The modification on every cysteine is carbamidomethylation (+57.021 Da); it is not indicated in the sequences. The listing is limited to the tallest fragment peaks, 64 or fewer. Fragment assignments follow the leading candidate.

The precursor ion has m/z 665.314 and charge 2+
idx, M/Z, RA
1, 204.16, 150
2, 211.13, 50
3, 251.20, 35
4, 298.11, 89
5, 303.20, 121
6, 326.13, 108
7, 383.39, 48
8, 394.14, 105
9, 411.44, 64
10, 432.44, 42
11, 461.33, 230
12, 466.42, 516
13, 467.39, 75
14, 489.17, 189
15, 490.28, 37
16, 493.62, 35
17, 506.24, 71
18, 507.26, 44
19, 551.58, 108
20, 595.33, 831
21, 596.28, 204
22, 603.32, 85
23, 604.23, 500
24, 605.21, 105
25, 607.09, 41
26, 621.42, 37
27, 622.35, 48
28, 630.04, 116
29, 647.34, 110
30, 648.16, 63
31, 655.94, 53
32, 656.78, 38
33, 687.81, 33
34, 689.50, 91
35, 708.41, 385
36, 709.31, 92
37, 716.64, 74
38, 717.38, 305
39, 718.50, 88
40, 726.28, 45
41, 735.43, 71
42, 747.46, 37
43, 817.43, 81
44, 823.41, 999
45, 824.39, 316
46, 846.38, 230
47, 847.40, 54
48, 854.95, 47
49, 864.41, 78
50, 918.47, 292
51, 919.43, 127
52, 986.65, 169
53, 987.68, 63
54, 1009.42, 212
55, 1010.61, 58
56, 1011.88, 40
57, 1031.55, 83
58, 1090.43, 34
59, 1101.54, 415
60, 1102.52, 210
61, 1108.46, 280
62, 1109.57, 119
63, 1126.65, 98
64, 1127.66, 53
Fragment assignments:
y2: 204.16
y3: 303.20
y4: 466.42
y5: 595.33
y5++: 298.11
y6: 708.41
y7: 823.41
y8: 986.65
y9: 1101.54
y9++: 551.58
b4: 507.26
b5: 622.35
b6: 735.43
b7: 864.41
b9: 1126.65
b2-H2O: 211.13
b3-H2O: 326.13
b4-H2O: 489.17
b5-H2O: 604.23
b6-H2O: 717.38
b7-H2O: 846.38
b8-H2O: 1009.42
b9-H2O: 1108.46
y4 M+1: 467.39
b4-H2O M+1: 490.28
y5 M+1: 596.28
b5-H2O M+1: 605.21
y6 M+1: 709.31
b6-H2O M+1: 718.50
y7 M+1: 824.39
y8 M+1: 987.68
b8-H2O M+1: 1010.61
y9 M+1: 1102.52
b9-H2O M+1: 1109.57
b9 M+1: 1127.66
Best match: EVDYDIEYVGK
ID confidence: firm
PTMs: none | Molecular formula: C60H88N12O22 | Monoisotopic mass: 1328.6136 Da | Cleavages seen: 8 of 10 | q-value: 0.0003 | Protein's organism: Thermaerobacillus caldiproteolyticus

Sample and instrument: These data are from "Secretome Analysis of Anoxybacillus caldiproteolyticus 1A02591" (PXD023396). The sample material stems from Thermaerobacillus caldiproteolyticus. Recorded for this sample: strain: 1A02591; material: culture supernatant (secretome); medium: casein medium (0.3% casein, 0.2% yeast extract, artificial seawater, pH 7.5); time: 12 h growth at 55°C; extract: TCA/acetone precipitated proteins, trypsin digest; genome: JAEILW000000000. The protein sample was treated with trypsin for digestion. Fragment spectra were generated by CID and measured on LTQ Orbitrap Elite. Fragments were measured at unit resolution, so match them within 0.5 m/z.